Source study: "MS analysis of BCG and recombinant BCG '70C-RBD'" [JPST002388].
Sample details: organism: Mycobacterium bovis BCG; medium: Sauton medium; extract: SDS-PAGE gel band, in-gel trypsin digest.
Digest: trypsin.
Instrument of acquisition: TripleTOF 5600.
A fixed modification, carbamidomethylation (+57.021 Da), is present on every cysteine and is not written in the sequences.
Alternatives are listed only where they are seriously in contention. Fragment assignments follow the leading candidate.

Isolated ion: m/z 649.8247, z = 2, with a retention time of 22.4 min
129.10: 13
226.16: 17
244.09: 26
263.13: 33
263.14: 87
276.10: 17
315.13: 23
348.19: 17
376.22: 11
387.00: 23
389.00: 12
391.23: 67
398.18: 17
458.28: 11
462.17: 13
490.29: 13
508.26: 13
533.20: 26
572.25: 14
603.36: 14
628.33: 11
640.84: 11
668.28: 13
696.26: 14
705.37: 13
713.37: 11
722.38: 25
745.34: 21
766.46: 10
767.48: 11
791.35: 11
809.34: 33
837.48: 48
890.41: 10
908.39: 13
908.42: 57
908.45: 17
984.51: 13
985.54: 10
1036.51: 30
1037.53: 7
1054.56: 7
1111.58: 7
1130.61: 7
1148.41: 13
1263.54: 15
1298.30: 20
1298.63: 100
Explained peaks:
y2	263.14
y3	391.23
b9	908.42
y7	837.48
b8	809.34
b10	1036.51
b3	244.09
b6	533.20
b4	315.13
int. KP	226.16
int. AYL	348.19
int. GAM(+15.99)	276.10
b7	696.26
b5	462.17
y4	490.29
y8	984.51
int. YLV	376.22
b8-H2O	791.35
y6	766.46
b9-H2O	890.41
Likeliest peptide: DAGAM(+15.99)AYLVKPF - 99%
Molecular formula: C60H91N13O17S; Calculated mass: 1297.6377 Da; Mass error: -2.2 ppm; Bonds covered: 8 of 11; Precursor neutral mass: 1297.635 Da; Order not fixed by the main ion series: D1-G3, P11-F12